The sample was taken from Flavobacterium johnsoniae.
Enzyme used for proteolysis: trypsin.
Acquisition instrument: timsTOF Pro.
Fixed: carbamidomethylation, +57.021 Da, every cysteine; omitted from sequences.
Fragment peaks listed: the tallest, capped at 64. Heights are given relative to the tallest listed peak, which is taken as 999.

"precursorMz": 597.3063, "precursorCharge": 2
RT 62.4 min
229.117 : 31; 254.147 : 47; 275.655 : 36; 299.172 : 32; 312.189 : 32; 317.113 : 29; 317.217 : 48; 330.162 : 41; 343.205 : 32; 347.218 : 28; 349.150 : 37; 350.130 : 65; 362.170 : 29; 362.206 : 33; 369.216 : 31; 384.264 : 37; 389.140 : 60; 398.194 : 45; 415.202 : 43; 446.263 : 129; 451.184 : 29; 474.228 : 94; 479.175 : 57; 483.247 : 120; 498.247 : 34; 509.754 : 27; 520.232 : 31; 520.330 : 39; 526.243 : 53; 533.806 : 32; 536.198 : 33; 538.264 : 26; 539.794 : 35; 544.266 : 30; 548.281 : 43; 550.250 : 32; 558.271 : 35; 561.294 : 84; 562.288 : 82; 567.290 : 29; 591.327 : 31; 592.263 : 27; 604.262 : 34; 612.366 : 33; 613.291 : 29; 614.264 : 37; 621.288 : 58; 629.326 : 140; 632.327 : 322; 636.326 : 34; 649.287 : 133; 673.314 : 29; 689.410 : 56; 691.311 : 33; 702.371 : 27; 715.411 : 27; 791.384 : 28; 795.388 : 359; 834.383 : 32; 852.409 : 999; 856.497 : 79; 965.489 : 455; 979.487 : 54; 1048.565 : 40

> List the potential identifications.
#1 DIIGYADEIGK (very high, 99%)

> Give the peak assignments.
- 229.117: b2
- 317.217: y3
- 398.194: y7++
- 446.263: y4
- 479.175: internal-YADE
- 483.247: y9++
- 539.794: y10++
- 544.266: y5-NH3
- 561.294: y5
- 562.288: b5
- 632.327: y6
- 795.388: y7
- 834.383: y8-H2O
- 852.409: y8
- 965.489: y9

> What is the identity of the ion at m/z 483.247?
The peak at m/z 483.247 belongs to y9++, i.e. the last 9 residues (IGYADEIGK), charge 2+.

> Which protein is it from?
OmpA-OmpF porin, OOP family (SAMN05444388_104169, A0A1M6V170), residues 351 to 361.

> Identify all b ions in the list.
b2 and b5.